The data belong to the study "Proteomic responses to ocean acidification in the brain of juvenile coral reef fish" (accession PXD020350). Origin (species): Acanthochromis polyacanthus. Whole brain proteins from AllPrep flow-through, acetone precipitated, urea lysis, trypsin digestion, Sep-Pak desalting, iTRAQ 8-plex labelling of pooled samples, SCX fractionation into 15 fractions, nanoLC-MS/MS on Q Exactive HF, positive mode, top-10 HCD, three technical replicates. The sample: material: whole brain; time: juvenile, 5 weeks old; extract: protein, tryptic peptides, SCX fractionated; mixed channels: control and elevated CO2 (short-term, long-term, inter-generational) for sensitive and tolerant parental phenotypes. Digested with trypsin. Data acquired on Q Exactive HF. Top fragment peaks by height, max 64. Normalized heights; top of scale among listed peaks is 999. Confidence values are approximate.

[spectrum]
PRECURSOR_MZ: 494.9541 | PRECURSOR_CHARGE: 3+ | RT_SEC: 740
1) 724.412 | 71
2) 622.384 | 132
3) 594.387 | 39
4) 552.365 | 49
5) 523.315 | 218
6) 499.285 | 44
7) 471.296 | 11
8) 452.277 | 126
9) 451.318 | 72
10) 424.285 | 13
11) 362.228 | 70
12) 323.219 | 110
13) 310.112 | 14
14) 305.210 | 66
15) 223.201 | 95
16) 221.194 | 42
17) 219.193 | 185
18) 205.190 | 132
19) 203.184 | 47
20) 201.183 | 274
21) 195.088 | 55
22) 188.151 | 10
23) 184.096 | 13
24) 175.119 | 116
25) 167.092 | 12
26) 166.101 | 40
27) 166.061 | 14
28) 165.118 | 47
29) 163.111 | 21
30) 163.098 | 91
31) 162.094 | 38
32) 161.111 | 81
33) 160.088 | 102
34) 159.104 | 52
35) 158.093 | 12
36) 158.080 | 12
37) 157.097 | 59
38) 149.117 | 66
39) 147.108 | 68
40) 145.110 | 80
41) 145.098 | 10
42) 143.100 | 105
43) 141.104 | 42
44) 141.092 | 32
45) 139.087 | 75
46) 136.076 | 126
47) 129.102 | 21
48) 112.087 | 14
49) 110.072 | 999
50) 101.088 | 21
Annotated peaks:
110.07 → H immonium
523.32 → b2
622.38 → b3
452.28 → b1
451.32 → y1
724.41 → y4
305.21 → tag ion
195.09 → int(HG)
552.37 → y2
594.39 → a3
310.11 → int(HGD)
424.29 → a1
167.09 → int(HG-CO)
Best candidate: (itraq8)-FAVHGDTK(itraq8) (prob. 99%)
Elemental formula: C53[13C]14H107N17[15N]2O18; Calculated monoisotopic mass: 1481.8452 Da; Precursor mass error: -3.2 ppm; Intensity explained: 44%; Bonds covered: 6 of 7; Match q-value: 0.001; Precursor neutral mass: 1481.840 Da